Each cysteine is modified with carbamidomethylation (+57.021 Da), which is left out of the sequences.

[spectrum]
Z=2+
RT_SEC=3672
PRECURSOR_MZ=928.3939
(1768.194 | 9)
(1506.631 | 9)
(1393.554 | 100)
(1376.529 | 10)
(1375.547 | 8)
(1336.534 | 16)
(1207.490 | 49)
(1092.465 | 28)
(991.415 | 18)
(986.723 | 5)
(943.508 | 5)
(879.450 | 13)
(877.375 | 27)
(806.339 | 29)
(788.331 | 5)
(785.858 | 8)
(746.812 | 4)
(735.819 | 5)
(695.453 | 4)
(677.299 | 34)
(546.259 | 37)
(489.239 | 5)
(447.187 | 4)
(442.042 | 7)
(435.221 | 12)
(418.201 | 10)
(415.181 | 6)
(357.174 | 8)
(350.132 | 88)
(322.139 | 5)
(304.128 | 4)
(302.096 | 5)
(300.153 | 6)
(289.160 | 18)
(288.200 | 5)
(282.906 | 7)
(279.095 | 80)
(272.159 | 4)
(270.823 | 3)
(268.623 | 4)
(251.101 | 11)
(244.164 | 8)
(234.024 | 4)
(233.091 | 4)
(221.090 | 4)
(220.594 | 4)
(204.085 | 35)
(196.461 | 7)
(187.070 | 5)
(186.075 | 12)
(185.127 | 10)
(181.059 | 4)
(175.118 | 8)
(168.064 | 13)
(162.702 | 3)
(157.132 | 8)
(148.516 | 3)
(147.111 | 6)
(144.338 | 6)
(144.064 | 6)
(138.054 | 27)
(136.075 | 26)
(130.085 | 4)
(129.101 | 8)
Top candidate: YDALGEDTNAEMGAENR
Probability correct: 0.99
Formula: C74H114N22O32S
Intensity explained: 72%
Cleavages seen: 15 of 16
Protein: Nucleolar protein 58 (NOP58, A0A671Z2C6)
Residues: 373-389
Measured neutral mass: 1854.773 Da
Peak labels:
136.075: immonium Y
157.132: internal AL-CO
175.118: y_1
185.127: internal AL
187.070: internal DA
251.101: a_2
279.095: b_2
289.160: y_2
300.153: internal DAL
302.096: internal GED
322.139: a_3
350.132: b_3
357.174: internal DALG
415.181: internal LGED
418.201: y_3
489.239: y_4
546.259: y_5
677.299: y_6
788.331: y_7-H2O
806.339: y_7
877.375: y_8
991.415: y_9
1092.465: y_10
1207.490: y_11
1336.534: y_12
1375.547: y_13-H2O
1376.529: y_13-NH3
1393.554: y_13
1506.631: y_14

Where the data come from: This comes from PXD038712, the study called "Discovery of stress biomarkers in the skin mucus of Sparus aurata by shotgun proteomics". The biological source of the sample is Sparus aurata. Experimental condition: material: skin mucus; treatment: hypoxia. The digest was prepared with trypsin. These spectra were measured on Q Exactive.